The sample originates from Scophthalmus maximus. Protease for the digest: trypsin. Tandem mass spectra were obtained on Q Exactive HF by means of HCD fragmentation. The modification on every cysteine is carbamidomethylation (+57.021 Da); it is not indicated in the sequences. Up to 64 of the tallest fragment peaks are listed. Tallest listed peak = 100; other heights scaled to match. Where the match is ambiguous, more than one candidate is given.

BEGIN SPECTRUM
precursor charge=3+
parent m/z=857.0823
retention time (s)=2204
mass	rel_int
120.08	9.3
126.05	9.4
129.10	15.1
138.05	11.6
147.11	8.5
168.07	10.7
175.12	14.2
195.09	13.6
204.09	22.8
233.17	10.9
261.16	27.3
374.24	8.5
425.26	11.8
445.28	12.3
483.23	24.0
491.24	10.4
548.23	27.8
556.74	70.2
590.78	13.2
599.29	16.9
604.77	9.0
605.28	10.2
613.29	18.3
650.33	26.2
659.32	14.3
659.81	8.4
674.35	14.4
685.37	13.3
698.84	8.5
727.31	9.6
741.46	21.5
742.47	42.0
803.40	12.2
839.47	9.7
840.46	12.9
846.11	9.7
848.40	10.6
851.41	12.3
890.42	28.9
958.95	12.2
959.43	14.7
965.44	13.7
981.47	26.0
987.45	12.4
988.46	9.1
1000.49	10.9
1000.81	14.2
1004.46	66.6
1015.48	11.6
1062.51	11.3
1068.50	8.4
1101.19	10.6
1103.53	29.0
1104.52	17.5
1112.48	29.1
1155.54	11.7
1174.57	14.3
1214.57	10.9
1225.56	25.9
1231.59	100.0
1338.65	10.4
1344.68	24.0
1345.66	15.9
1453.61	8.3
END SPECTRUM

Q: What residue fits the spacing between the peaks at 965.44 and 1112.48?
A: They sit 147.04 apart, and that matches methionine (M) with oxidation (residue mass 147.04).

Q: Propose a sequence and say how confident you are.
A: GHLDNISNNM[+15.9949]LIGAVNSENDAINK, near certain

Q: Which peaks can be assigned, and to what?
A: [(147.11, "y1"), (261.16, "y2"), (374.24, "y3"), (445.28, "y4"), (674.35, "y6"), (803.40, "y7"), (890.42, "y8"), (1004.46, "y9"), (1103.53, "y10"), (1174.57, "y11"), (1231.59, "y12"), (1344.68, "y13"), (195.09, "b2"), (650.33, "b6"), (965.44, "b9"), (483.23, "b9++"), (1112.48, "b10"), (556.74, "b10++"), (1225.56, "b11"), (613.29, "b11++"), (1338.65, "b12"), (129.10, "y1-H2O"), (1214.57, "y12-NH3"), (548.23, "b10-NH3++"), (604.77, "b11-NH3++")]